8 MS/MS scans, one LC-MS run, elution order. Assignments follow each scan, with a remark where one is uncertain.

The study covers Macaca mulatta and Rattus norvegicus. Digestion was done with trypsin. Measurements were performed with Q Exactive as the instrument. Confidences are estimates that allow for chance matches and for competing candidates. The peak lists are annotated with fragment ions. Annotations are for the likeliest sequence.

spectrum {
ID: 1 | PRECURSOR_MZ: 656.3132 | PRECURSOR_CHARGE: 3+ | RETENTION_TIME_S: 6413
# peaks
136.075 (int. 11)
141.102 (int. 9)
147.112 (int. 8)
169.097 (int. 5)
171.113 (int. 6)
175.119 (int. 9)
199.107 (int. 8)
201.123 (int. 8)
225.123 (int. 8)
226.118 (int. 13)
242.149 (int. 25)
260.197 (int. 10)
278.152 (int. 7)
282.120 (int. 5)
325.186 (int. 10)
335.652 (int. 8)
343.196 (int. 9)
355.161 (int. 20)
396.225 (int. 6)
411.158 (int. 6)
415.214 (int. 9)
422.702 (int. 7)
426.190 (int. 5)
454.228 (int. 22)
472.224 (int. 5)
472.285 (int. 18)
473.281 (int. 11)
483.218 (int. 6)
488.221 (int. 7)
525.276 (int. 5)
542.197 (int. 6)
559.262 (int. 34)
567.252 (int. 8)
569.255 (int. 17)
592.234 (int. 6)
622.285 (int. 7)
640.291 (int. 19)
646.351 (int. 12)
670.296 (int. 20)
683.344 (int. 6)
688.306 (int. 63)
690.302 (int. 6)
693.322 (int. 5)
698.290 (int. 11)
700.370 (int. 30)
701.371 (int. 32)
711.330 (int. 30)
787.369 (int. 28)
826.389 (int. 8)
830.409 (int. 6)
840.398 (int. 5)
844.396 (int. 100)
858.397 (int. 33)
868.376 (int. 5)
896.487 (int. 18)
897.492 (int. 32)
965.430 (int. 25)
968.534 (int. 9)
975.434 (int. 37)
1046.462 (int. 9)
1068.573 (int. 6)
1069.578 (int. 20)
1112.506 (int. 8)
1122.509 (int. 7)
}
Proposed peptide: unassigned

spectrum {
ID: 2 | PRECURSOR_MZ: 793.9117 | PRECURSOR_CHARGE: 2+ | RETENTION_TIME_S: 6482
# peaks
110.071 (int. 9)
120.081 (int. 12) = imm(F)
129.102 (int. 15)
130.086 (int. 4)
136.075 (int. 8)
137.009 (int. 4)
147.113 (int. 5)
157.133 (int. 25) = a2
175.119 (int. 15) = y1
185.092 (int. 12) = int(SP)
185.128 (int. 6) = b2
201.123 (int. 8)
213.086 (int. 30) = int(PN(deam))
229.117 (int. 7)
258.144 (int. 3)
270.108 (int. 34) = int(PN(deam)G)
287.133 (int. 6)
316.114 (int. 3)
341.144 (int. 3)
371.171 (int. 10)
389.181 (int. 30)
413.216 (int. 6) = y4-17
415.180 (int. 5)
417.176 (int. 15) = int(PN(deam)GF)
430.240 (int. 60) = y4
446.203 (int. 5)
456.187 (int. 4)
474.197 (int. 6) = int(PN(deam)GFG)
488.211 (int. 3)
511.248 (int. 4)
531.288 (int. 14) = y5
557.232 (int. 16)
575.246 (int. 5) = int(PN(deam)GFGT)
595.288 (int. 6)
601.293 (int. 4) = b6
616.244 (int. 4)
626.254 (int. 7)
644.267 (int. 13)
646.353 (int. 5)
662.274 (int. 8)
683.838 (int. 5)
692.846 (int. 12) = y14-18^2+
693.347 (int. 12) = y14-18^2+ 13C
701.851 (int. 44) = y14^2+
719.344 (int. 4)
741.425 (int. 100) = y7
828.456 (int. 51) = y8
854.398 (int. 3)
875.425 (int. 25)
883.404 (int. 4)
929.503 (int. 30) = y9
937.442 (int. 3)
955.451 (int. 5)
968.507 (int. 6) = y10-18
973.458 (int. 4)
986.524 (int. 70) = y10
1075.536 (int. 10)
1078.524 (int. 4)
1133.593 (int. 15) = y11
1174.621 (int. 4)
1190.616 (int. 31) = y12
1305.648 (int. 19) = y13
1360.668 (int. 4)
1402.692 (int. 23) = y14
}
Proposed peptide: AIPN(deam)GFGTSPLTPSAR (0.99)
Error: -0.7 ppm | Share of listed intensity explained: 71% | Stretches of unproven order: A1-I2, P10-L11, P13-A15

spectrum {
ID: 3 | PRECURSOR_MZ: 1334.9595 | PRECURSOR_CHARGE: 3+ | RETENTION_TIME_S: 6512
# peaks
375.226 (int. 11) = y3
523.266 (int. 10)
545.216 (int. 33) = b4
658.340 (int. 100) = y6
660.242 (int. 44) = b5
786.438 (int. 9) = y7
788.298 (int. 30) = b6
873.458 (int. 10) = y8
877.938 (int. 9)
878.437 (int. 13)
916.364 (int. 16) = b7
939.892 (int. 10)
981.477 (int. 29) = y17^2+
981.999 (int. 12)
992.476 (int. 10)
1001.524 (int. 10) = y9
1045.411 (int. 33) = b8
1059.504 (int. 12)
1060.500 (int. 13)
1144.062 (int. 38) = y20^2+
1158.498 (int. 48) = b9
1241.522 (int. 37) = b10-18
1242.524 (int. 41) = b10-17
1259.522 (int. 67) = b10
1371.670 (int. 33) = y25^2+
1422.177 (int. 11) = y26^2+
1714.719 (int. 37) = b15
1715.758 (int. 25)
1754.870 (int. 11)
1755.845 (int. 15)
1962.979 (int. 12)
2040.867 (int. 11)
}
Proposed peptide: MEFHDQQELTPSAAEPLDTKEEESEKQSKPGEDLK picked at isotope +2 (0.90)
Share of listed intensity explained: 80% | Stretches of unproven order: M1-H4, P11-E15, P16-D18, T19-K26, P30-E32, D33-K35

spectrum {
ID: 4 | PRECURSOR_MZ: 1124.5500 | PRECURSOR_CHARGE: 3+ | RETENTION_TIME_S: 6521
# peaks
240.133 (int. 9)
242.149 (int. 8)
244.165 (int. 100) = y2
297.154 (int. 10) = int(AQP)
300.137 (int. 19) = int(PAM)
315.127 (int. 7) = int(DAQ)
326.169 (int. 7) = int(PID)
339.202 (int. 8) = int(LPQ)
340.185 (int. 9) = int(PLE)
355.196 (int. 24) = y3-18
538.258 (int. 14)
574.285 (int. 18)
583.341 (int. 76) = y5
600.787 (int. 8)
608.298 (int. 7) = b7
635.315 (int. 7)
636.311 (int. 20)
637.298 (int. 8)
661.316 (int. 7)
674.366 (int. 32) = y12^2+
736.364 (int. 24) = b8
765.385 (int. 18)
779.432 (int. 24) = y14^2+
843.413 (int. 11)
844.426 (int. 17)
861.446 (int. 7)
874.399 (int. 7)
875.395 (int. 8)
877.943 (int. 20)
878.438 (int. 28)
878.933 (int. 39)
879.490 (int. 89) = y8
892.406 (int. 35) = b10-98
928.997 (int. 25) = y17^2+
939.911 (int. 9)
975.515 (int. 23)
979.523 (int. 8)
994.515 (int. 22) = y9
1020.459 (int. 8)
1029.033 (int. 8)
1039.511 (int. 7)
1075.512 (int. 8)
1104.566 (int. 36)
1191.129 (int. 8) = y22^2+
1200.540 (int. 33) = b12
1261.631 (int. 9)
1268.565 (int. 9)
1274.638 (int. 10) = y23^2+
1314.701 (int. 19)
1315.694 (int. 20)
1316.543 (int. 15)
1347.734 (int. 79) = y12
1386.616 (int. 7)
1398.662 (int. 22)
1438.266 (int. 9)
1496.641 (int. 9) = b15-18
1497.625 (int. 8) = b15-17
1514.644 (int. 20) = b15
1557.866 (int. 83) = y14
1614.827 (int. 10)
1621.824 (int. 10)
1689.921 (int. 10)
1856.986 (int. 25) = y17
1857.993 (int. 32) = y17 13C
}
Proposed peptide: TPGPPSAQSS(ph)PIDAQPAMPLPQKDPAQPLEPK picked at isotope +1 (0.80); alternatively TPGPPSAQS(ph)SPIDAQPAMPLPQKDPAQPLEPK picked at isotope +1 (0.10)
Too few site-determining ions to place the modification firmly.

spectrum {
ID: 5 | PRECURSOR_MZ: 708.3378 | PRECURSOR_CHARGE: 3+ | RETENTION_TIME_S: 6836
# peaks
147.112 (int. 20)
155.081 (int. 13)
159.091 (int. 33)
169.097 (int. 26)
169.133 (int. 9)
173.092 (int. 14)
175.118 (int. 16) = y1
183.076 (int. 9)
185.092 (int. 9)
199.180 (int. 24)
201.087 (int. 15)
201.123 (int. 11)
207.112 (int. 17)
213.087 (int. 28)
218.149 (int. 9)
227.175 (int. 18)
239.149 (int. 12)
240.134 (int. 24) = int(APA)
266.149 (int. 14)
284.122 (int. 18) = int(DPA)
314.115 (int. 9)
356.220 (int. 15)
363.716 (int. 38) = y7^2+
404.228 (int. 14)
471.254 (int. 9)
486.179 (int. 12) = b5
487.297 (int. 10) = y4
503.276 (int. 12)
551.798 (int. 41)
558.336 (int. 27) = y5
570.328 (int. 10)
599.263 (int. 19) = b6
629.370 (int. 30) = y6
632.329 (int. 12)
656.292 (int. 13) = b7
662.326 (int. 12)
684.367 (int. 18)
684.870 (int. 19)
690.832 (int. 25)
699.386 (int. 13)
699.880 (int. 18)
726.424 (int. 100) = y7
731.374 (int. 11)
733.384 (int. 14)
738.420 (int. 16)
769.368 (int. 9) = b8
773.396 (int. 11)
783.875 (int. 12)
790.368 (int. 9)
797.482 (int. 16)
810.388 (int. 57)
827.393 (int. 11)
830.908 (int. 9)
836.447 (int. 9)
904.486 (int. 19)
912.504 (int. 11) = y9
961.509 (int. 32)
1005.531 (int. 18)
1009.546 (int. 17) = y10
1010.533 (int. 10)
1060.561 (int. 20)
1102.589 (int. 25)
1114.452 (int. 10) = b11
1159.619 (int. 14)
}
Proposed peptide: N(deam)SDPALGLDDDPDAPAAQLAR (0.95)
Error: +4.8 ppm | Share of listed intensity explained: 30% | Stretches of unproven order: N1-A5, D13-A14, Q18-A20

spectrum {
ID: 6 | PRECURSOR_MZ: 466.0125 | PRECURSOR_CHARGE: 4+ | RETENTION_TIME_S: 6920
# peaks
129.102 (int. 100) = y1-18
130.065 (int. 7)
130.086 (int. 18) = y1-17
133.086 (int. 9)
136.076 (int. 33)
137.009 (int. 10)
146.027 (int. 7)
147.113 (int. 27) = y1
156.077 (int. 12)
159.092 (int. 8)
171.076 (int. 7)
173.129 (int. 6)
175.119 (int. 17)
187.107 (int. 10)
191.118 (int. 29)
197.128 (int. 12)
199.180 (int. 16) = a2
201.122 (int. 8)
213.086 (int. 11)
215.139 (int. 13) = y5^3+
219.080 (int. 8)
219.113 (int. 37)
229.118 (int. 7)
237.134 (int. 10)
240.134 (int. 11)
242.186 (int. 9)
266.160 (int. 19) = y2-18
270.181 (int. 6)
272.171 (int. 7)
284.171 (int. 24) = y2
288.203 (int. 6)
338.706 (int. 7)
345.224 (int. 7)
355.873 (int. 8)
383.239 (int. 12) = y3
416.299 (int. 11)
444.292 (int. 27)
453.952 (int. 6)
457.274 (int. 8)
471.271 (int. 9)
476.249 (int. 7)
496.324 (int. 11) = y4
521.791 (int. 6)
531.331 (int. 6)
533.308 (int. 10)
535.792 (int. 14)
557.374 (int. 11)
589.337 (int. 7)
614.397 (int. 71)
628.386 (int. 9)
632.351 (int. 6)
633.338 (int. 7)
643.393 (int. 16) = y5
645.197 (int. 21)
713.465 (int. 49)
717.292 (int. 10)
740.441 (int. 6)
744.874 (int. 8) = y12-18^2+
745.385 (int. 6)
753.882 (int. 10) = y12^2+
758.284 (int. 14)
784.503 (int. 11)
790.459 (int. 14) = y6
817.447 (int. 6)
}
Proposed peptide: ILKEN(deam)SEQKFFIVHK (0.40); alternatively ILKENSEQ(deam)KFFIVHK (0.25); alternatively ILKENSEQKFFIVHK picked at isotope +1 (0.25)

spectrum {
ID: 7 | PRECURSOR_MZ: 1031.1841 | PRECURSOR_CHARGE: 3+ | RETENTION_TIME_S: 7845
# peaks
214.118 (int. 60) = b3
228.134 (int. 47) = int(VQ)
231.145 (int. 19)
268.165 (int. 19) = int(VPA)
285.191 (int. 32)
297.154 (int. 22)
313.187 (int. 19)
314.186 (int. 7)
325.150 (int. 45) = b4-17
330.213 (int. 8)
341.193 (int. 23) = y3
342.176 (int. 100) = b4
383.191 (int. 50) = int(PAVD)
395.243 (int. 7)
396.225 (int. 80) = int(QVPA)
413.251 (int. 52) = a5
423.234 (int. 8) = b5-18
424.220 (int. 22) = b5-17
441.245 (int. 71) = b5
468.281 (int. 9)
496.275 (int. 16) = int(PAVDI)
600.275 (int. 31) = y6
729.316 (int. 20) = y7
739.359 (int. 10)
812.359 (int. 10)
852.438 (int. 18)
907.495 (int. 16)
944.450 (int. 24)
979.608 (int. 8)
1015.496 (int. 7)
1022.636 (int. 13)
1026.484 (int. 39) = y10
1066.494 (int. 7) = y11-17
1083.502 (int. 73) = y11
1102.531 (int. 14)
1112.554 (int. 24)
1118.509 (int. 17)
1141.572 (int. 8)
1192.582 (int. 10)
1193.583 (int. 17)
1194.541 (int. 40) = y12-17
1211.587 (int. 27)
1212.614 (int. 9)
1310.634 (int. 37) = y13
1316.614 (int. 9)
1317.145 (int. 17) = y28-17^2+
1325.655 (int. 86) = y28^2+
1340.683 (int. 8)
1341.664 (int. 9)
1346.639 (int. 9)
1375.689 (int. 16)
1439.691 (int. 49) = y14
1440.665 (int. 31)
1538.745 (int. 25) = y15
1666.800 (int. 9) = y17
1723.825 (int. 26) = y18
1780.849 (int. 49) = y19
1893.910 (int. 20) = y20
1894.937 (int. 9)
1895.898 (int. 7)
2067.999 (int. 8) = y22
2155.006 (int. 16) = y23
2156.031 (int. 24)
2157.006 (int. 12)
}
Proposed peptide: GGVQVPAVDISSSLGGGAVEVQGPSLESGDHGK picked at isotope +1 (0.99)
Share of listed intensity explained: 70% | Stretches of unproven order: G1-V3, P6-I10, G17-A18, V21-Q22, P24-L26, S28-D30, H31-K33

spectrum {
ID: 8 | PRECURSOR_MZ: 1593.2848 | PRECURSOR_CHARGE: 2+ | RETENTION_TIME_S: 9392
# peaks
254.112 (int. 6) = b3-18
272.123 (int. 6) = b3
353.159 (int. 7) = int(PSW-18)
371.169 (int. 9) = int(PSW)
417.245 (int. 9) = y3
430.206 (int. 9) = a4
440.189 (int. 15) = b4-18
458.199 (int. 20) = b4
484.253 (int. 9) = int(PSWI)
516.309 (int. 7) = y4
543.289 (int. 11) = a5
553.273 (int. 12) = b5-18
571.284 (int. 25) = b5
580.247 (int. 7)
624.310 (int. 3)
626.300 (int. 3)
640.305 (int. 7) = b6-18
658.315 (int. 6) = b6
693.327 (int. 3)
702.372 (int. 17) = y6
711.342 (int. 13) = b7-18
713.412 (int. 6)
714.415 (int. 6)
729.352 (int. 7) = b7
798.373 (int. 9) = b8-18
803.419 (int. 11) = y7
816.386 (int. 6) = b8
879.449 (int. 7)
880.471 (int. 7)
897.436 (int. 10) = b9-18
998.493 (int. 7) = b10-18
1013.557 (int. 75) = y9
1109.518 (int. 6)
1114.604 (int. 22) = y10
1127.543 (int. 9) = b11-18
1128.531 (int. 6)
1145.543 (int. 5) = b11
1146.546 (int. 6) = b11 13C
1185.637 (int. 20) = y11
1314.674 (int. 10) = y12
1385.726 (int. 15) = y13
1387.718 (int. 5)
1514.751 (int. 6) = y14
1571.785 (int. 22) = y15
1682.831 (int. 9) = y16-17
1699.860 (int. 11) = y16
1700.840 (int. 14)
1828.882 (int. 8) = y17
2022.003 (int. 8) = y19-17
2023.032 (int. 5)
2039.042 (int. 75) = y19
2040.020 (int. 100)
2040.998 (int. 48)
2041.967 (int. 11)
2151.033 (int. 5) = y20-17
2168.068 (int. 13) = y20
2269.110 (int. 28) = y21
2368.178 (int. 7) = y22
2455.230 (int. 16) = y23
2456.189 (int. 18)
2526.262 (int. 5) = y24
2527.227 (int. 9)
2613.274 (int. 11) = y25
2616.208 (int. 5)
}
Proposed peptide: SPSWISASVTEPLEQGEAEATPLTGEVLER picked at isotope +2 (0.99)
Share of listed intensity explained: 70% | Stretches of unproven order: S1-S3, P12-L13, P22-L23, G25-E26, L28-R30